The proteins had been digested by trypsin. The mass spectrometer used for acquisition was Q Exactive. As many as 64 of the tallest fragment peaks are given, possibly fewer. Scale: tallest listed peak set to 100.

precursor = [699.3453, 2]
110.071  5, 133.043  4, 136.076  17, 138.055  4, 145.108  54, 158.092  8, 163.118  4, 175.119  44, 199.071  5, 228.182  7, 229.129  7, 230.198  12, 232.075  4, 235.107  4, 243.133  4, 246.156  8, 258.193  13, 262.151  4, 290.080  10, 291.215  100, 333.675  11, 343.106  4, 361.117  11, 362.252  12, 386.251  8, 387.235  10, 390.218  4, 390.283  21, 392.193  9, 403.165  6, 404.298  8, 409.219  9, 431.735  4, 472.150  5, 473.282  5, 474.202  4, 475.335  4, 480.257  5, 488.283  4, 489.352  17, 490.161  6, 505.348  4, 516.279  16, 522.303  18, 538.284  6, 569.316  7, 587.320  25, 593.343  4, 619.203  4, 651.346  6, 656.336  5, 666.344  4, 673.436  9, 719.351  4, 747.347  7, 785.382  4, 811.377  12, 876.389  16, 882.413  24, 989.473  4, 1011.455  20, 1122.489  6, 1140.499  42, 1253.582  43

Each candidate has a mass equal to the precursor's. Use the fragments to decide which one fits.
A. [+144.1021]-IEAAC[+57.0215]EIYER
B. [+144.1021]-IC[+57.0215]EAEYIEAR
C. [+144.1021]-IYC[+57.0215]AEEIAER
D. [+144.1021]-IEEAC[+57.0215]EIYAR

Chosen: D ([+144.1021]-IEEAC[+57.0215]EIYAR). In terms of matched b and y ions, the counts are 5 for A, 7 for B, 4 for C and 16 for D.

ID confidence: 0.99
What each peak is:
tag ion 145.108
y1 175.119
y9 1140.499
b4 587.320
y7 882.413
y8 1011.455
y4 522.303
Y immonium 136.076
b3 516.279
b6 876.389
b1 258.193
y6 811.377
a1 230.198
int(EAC[+57.0215]) 361.117
int(C[+57.0215]E) 290.080
b2 387.235
y3 409.219
y3-NH3 392.193
y1-NH3 158.092
y2 246.156
y2-NH3 229.129
b5 747.347
int(EEAC[+57.0215]) 490.161
y5 651.346
int(C[+57.0215]EI) 403.165
y9-H2O 1122.489
int(AC[+57.0215]EI) 474.202
b7 989.473
int(AC[+57.0215]) 232.075
C(cam) immonium 133.043
int(EI) 243.133
a3 488.283
int(EAC[+57.0215]-H2O) 343.106
int(YA) 235.107
a5 719.351